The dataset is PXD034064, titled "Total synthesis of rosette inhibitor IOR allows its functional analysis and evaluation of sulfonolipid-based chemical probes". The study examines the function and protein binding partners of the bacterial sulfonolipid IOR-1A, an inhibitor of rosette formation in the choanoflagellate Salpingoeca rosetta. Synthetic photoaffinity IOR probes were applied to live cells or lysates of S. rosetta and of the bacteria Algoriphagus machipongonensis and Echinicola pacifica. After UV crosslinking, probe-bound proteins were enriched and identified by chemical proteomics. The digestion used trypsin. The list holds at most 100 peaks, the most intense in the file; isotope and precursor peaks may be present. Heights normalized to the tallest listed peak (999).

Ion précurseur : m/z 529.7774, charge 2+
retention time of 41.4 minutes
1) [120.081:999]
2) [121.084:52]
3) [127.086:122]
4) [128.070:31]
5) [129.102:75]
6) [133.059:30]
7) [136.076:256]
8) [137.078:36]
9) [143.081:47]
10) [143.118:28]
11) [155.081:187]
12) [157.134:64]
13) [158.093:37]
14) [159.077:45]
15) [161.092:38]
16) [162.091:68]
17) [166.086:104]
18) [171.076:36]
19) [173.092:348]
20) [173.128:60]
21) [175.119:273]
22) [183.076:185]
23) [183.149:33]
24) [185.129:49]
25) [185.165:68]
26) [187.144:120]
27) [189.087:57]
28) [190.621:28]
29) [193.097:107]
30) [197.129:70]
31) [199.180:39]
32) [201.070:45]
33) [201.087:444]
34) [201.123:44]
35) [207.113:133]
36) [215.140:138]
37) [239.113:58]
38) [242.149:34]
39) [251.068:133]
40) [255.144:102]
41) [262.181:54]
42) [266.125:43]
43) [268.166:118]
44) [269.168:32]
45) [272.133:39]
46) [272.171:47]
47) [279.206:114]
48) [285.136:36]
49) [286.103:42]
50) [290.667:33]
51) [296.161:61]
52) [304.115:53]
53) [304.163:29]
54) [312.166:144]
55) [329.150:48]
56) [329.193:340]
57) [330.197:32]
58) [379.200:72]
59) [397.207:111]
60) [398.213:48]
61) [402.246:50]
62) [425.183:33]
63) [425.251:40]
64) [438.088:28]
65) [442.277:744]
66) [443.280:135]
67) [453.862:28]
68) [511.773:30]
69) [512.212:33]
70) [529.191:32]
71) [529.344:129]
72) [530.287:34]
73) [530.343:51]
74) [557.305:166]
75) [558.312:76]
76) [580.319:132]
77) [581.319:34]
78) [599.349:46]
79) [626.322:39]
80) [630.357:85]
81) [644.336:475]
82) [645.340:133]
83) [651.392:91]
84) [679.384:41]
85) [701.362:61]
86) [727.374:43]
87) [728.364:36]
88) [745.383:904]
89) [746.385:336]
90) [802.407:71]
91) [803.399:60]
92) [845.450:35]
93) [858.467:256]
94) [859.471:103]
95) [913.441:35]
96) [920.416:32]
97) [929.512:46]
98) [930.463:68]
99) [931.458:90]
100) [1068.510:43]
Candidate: EAITSDIGPR
Match probability: 99%
Modified residues: none; Monoisotopic mass: 1057.5404 Da; Share of listed intensity explained: 61%; Cleavages seen: 9 of 9; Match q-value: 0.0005; Protein: Pectate lyase (GCM10007049_23960, A0A918URN1); Position in protein: 336-345; Order not shown by the fragments: none
Interpreted peaks:
175.119 y(1)
272.171 y(2)
329.193 y(3)
442.277 y(4)
557.305 y(5)
644.336 y(6)
745.383 y(7)
858.467 y(8)
929.512 y(9)
201.087 b(2)
158.093 y(1)-NH3
255.144 y(2)-NH3
312.166 y(3)-NH3
425.251 y(4)-NH3
626.322 y(6)-H2O
727.374 y(7)-H2O
728.364 y(7)-NH3
183.076 b(2)-H2O
296.161 b(3)-H2O
397.207 b(4)-H2O
173.092 a(2)
127.086 int. GP-CO
155.081 int. GP
157.134 int. AI-CO
161.092 int. TS-CO
171.076 int. TS-H2O
185.129 int. AI
187.144 int. IT-CO
189.087 int. TS
197.129 int. IT-H2O
215.140 int. IT
268.166 int. IGP
286.103 int. TSD-H2O
304.115 int. TSD
269.168 int. IGP iso1
330.197 y(3) iso1
398.213 b(4)-H2O iso1
443.280 y(4) iso1
558.312 y(5) iso1
645.340 y(6) iso1
746.385 y(7) iso1
859.471 y(8) iso1